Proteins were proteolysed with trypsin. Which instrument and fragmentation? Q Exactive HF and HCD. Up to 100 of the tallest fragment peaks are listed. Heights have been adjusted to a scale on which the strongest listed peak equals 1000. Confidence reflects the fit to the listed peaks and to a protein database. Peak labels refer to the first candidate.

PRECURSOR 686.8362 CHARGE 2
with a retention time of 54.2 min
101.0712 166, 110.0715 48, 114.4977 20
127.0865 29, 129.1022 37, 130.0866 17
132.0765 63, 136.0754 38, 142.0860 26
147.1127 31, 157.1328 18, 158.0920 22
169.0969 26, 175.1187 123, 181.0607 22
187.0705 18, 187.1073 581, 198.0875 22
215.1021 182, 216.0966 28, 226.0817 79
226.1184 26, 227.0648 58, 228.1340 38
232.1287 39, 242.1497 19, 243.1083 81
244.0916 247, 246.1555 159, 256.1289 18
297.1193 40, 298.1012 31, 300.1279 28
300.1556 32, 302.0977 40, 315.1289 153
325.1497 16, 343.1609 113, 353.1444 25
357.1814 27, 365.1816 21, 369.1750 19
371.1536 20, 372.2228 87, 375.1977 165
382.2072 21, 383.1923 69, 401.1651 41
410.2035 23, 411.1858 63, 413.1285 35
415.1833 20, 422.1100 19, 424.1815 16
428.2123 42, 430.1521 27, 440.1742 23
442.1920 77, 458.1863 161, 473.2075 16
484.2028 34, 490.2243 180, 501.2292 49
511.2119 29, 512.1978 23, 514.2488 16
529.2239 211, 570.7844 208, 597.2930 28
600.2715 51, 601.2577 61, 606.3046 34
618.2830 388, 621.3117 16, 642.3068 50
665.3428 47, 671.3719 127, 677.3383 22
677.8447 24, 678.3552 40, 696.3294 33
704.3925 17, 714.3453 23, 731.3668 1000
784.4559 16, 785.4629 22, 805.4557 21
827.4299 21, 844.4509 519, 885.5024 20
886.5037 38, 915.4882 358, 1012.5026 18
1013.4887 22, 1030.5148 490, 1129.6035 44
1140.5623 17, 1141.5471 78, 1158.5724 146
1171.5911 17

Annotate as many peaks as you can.
y1 +R 175.1187
y2 +A 246.1555
y3 +E 375.1977
y4 +D 490.2243
y5 +Q 618.2830
y6 +L 731.3668
y7 +I 844.4509
y8 +A 915.4882
y9 +D 1030.5148
y10 +Q 1158.5724
b2 +DV 215.1021
b3 +Q 343.1609
b4 +D 458.1863
b5 +A 529.2239
b6 +I 642.3068
y1-NH3 158.0920
y5-H2O 600.2715
y5-NH3 601.2577
y6-NH3 714.3453
y7-NH3 827.4299
y9-H2O 1012.5026
y9-NH3 1013.4887
y10-H2O 1140.5623
y10-NH3 1141.5471
y10-H2O 2+ 570.7844
b3-H2O 325.1497
b4-H2O 440.1742
b5-H2O 511.2119
b5-NH3 512.1978
a2 187.1073
a5 501.2292
int. DA 187.0705
int. QD-CO 216.0966
int. VQ 228.1340
int. LQ 242.1497
int. QD 244.0916
int. DAI 300.1556
int. QDA 315.1289
int. QDAI 428.2123
immonium Q 101.0712

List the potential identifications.
1. DVQDAILQDEAR - 99%
Likely co-fragmented peptide: NQGWTIPTTPQK (2+, m/z 685.85): y1 147.1127, b2 243.1083, b3 300.1279, y3 372.2228, y6 671.3719, y7 784.4559, y8 885.5024